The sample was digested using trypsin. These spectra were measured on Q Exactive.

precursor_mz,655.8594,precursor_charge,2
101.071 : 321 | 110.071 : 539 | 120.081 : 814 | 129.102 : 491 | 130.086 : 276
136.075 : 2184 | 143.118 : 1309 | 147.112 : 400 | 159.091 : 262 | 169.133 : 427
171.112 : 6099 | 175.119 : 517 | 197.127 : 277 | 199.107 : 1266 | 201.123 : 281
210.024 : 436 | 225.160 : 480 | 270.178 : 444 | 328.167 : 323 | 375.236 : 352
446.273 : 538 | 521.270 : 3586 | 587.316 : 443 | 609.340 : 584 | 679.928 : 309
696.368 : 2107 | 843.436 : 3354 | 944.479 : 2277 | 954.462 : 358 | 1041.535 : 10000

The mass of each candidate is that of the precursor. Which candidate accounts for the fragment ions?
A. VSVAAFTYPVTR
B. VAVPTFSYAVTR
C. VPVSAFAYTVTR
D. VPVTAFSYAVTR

B.

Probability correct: 99%
Identified fragments: imm. F (120.081), imm. Y (136.075), a2 (143.118), internal VP-CO (169.133), b2 (171.112), y1 (175.119), internal VP (197.127), internal PT (199.107), internal VT (201.123), b3 (270.178), y3 (375.236), y4 (446.273), y9++ (521.270), y5 (609.340), y6 (696.368), y7 (843.436), y8 (944.479), y9 (1041.535)